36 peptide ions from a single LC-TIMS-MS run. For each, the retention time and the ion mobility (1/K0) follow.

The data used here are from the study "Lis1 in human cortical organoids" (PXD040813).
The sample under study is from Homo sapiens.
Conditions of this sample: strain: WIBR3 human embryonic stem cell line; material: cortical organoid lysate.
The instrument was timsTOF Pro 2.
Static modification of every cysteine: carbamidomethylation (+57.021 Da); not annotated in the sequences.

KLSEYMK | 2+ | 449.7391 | 10.1 min | 0.786
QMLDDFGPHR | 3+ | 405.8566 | 31.5 min | 0.708
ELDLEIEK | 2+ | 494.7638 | 45.3 min | 0.831
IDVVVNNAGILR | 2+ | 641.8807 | 51.9 min | 0.902
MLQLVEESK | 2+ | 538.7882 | 35.0 min | 0.839
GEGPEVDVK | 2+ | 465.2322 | 14.7 min | 0.770
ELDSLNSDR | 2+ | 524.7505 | 16.7 min | 0.830
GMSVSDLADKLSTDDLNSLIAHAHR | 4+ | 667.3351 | 80.7 min | 0.844
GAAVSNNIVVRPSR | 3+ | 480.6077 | 20.6 min | 0.784
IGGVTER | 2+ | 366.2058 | 7.6 min | 0.705
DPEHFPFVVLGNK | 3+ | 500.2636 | 60.9 min | 0.748
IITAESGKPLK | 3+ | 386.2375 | 13.8 min | 0.754
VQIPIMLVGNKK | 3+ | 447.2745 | 50.4 min | 0.732
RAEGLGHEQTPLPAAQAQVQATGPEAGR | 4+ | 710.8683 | 37.4 min | 0.969
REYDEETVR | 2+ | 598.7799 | 8.5 min | 0.858
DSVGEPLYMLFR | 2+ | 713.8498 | 80.5 min | 0.931
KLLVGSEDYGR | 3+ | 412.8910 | 23.2 min | 0.709
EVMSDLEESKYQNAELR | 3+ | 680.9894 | 41.0 min | 0.880
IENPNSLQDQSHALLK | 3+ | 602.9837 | 37.4 min | 0.821
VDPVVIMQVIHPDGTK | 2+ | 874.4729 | 62.6 min | 1.113
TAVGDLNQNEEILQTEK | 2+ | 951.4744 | 45.1 min | 1.080
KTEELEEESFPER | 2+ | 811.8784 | 27.6 min | 0.982
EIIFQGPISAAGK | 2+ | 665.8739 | 52.0 min | 0.911
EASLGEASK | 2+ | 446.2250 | 6.5 min | 0.762
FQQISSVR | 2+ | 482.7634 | 19.3 min | 0.809
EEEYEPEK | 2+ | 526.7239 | 9.1 min | 0.852
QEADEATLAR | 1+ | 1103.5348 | 13.1 min | 1.416
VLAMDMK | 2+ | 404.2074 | 26.0 min | 0.732
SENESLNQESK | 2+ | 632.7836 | 6.3 min | 0.861
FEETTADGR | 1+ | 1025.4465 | 9.2 min | 1.352
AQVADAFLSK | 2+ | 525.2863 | 35.8 min | 0.825
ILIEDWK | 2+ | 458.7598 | 47.3 min | 0.750
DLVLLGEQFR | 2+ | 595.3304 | 65.4 min | 0.852
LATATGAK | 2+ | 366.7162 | 1.9 min | 0.687
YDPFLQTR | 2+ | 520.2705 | 37.8 min | 0.821
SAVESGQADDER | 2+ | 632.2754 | 5.5 min | 0.854